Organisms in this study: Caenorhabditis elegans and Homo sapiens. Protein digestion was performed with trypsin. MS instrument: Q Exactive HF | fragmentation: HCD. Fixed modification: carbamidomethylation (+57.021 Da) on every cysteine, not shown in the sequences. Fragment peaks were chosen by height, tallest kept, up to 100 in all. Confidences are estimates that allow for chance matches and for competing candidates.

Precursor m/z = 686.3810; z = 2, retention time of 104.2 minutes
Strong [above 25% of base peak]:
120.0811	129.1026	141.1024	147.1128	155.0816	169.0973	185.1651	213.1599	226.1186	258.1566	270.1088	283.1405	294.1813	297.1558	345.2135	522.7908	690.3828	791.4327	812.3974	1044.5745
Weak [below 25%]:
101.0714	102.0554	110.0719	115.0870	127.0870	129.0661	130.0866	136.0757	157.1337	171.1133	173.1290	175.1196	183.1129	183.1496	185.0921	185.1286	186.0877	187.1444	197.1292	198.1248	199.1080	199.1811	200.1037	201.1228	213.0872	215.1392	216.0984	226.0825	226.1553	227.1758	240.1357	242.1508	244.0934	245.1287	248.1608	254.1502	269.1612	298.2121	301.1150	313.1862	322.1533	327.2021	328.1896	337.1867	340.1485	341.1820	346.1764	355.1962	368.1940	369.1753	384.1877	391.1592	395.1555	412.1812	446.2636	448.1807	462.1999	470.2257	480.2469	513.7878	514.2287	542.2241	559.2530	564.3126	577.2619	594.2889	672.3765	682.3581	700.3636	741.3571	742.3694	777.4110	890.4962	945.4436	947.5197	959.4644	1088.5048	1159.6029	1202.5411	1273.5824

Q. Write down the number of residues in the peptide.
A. Residues: 13.

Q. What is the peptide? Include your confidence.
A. LVDPGVTPFTPTK
How sure: 99%

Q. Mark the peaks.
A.
120.0811	immonium F
129.1026	y1-18
130.0866	y1-17
147.1128	y1
185.1651	a2
213.1599	b2
248.1608	y2
254.1502	int. PGV
270.1088	int. DPG
327.2021	y3-18
328.1896	b3
345.2135	y3
346.1764	int. TPF
355.1962	int. PGVT
369.1753	int. VDPG
446.2636	y4
513.7878	y10-18^2
522.7908	y10^2
672.3765	y6-18
690.3828	y6
791.4327	y7
890.4962	y8
947.5197	y9
1044.5745	y10
1159.6029	y11

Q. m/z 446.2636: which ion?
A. That's y4 at m/z 446.2636, in other words the last 4 residues (TPTK), charge 1+.

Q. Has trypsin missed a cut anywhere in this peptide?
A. No missed cleavages.

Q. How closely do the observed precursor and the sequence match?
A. Compared with the calculated m/z (686.3796), the error amounts to +2.1 ppm.